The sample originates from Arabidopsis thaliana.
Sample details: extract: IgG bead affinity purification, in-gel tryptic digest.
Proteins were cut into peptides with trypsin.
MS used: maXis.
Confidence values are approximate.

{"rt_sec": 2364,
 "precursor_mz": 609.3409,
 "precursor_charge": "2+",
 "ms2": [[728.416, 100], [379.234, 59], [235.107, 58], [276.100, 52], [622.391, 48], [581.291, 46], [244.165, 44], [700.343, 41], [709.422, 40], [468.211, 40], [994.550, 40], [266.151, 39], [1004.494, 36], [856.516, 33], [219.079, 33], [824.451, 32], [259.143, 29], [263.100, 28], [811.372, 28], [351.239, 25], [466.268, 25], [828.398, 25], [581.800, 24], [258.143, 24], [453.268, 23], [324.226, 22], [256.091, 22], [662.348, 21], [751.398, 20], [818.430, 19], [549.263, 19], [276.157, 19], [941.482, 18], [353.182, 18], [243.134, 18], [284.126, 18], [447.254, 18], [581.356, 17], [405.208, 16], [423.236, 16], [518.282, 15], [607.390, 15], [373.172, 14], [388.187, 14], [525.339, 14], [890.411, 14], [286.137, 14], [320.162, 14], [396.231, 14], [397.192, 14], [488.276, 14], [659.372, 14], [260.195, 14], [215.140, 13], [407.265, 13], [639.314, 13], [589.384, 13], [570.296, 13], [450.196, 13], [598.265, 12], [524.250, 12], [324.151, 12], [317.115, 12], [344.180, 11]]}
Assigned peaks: y2 +EK at 276.16 | y4 +LE at 518.28 | y6 +PL at 728.42 | y7 +K at 856.52 | b2 +DF at 263.10 | y2-H2O at 258.14 | b5-NH3 at 570.30 | a2 at 235.11
Interpretation: DFVKPLLEEK
Conf.: high, 99%
Modifications: none; Chemical formula: C57H92N12O17; Precursor error: -2.5 ppm; Bond coverage: 5 of 9; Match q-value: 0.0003; Precursor neutral mass: 1216.667 Da